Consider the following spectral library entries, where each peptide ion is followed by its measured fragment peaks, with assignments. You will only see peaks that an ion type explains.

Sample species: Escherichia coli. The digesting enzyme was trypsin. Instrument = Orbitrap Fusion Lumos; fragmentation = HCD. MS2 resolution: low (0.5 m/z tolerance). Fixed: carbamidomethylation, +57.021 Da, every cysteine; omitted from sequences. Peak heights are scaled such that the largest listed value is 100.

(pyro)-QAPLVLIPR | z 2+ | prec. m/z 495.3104
498.3:100.0 "y4"
597.4:67.6 "y5"
280.2:63.3 "b3"
183.3:55.2 "b2"
272.3:44.1 "y2"
385.3:40.8 "y3"
393.3:34.4 "b4"
499.3:28.6 "y4 isotope"
175.3:26.8 "y1"
710.4:26.5 "y6"
598.4:26.5 "y5 isotope"
711.5:14.0 "y6 isotope"
492.3:13.7 "b5"
155.2:12.9 "a2"
157.2:10.3 "y1-H2O"
394.3:10.3 "b4 isotope"
386.3:9.9 "y3 isotope"
Match confidence: secure

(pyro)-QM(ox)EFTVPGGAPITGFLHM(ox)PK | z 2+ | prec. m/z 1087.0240
388.2:100.0 "b3"
259.1:82.9 "b2"
618.2:79.4 "b5-H2O"
360.2:46.7 "a3"
389.1:26.2 "b3 isotope"
535.2:25.9 "b4"
129.1:24.8 "y1-H2O"
636.2:23.7 "b5"
120.2:22.0 "imm F"
244.2:18.4 "y2"
528.2:16.4 "y4"
1438.7:16.0 "y14"
1156.6:15.4 "y10"
231.2:15.3 "a2"
147.1:14.1 "y1"
507.2:13.5 "a4"
227.1:12.8 "y2-NH3"
1439.7:12.1 "y14 isotope"
226.2:12.1 "y2-H2O"
391.2:11.5 "y3"
946.6:11.1 "y8 or b9"
579.0:10.8 "y10 2+"
Match confidence: secure

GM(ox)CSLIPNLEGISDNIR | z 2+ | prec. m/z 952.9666
1227.6:100.0 "y11"
1228.5:77.9 "y11 isotope"
402.3:27.5 "y3"
774.4:20.9 "y7"
175.1:17.5 "y1"
205.2:13.7 "b2"
1341.7:10.2 "y12 isotope"
365.1:10.2 "b3"
1340.7:9.7 "y12"
604.2:9.3 "y5"
775.4:9.2 "b7"
288.3:8.4 "y2"
403.2:7.9 "y3 isotope"
614.4:7.1 "y11 2+"
270.2:7.0 "y2-H2O"
424.2:7.0 "a4"
1210.6:6.9 "y11-NH3"
547.2:6.8 "b5-H2O"
565.2:6.7 "b5"
1016.6:6.4 "y9"
Match confidence: secure

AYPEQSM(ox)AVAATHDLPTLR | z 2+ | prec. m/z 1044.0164
599.4:100.0 "y5"
1094.5:78.3 "y10"
1095.5:56.7 "y10 isotope"
486.3:54.9 "y4"
600.4:49.0 "y5 isotope"
136.1:41.6 "imm Y"
1023.5:38.4 "y9"
175.1:32.3 "y1"
1264.7:31.5 "y12"
714.3:28.3 "y6"
1193.6:28.0 "y11"
952.5:24.5 "y8"
110.2:23.6 "imm H"
851.4:22.8 "y7"
1265.6:22.6 "y12 isotope"
1194.6:20.8 "y11 isotope"
927.1:19.6 "y17 2+"
589.2:17.9 "b5"
235.1:16.8 "b2"
469.3:15.0 "y4-NH3"
715.3:12.9 "y6 isotope"
288.1:11.5 "y2"
Match confidence: secure